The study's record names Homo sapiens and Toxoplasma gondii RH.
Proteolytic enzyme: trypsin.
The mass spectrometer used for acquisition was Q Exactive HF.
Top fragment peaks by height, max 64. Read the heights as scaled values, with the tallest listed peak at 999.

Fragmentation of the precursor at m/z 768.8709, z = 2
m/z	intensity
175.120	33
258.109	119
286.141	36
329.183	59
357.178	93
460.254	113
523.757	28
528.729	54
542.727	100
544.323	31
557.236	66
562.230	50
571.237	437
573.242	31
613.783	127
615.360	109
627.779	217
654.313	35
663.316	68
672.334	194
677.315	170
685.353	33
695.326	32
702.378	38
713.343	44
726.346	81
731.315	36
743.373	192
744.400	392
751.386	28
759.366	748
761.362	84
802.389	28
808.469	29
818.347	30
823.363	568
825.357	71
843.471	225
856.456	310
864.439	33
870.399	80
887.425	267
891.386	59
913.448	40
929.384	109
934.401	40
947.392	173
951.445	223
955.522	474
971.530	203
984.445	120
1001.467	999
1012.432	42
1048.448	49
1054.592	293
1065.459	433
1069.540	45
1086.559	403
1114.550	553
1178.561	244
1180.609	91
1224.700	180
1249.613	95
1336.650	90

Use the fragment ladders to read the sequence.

Precursor at m/z 768.8709 and 2+, hence neutral mass 1535.727 Da.

With water plus a proton (19.018) as the starting point, the y ladder from the C-terminus reads:
y1 175.120: +156.102 = R
y 544.323: +369.203 = an unresolved gap
y 615.360: +71.037 = A
y 744.400: +129.040 = E
y 843.471: +99.071 = V
y 971.530: +128.059 = Q
y 1086.559: +115.029 = D
y 1249.613: +163.054 = Y
y 1336.650: +87.037 = S
The whole peptide (MH+) lies 200.08 above the last y ion, matching a gap consistent with A + E

Putting the steps together: [200.08 Da]SYDQVEA[369.203 Da]R. This is not a full sequence.

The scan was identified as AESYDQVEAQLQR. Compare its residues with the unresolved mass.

200.08 Da is AE, whose residues add up to 200.080.
369.203 Da is QLQ, whose residues add up to 369.201.
Its calculated mass is 1535.722 Da, and the precursor gives 1535.727.

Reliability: very strong, 99%
Peak annotations:
175.120	y1
544.323	y4
615.360	y5
744.400	y6
843.471	y7
971.530	y8
1069.540	y9-NH3
1086.559	y9
1249.613	y10
1336.650	y11